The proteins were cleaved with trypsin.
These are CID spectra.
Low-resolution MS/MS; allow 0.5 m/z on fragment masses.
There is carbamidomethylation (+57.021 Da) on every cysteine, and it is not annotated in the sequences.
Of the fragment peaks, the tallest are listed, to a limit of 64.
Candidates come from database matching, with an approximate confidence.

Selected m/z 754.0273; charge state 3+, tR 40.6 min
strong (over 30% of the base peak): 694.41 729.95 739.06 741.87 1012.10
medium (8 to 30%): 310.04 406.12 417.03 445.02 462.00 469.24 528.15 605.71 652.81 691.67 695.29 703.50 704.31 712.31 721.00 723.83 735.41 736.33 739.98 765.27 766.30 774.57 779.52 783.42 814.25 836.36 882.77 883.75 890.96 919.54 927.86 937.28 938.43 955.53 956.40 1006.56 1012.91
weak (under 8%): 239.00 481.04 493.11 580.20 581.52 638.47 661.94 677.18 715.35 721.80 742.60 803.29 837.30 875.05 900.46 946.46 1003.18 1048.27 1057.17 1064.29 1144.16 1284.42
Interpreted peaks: y(4) = 406.12, y(5) = 493.11, y(6) = 580.20, y(7) = 694.41, y(8) = 765.27, y(9) = 836.36, y(10) = 937.28, y(10)^2+ = 469.24, y(16)^2+ = 814.25, b(4) = 417.03, b(7) = 704.31, b(11)^2+ = 605.71, b(12)^2+ = 661.94, b(13)^2+ = 712.31, b(15)^2+ = 783.42, b(17)^2+ = 883.75, b(18)^2+ = 927.86, b(20)^2+ = 1006.56, y(7)-NH3 = 677.18, b(9)-NH3 = 900.46, b(12)-H2O^2+ = 652.81, b(13)-H2O^2+ = 703.50, b(14)-H2O^2+ = 739.06, b(15)-H2O^2+ = 774.57, b(17)-H2O^2+ = 875.05, y(7) iso1 = 695.29, y(8) iso1 = 766.30, y(9) iso1 = 837.30
Likeliest peptide: ESVTTDAGRYEITAANSSGTTK with an M+1 precursor, probability 80% / another sequence or form, probability 20%